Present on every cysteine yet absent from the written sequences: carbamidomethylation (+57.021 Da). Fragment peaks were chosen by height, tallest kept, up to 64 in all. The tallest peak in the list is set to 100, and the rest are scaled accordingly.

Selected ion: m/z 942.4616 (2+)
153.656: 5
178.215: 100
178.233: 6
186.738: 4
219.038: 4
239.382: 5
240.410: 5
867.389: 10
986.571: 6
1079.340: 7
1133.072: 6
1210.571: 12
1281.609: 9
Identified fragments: 867.389 (y7) | 1210.571 (y9) | 1281.609 (y10)
Call: IGDFGLATK[+114.0429]VEYDGER
Confidence in the match: 0.60
Close rivals: anything else (0.40)

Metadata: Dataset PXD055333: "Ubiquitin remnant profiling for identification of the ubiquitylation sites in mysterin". The sample was prepared from Homo sapiens. Sample conditions: strain: HEK293T; material: cells; genotype: mysterin RZ finger mutant (H4509A) overexpression; extract: K-ε-GG ubiquitin remnant peptide enrichment. The protease here was trypsin. The fragmentation method was HCD, and the measurements were made on Orbitrap Fusion Lumos.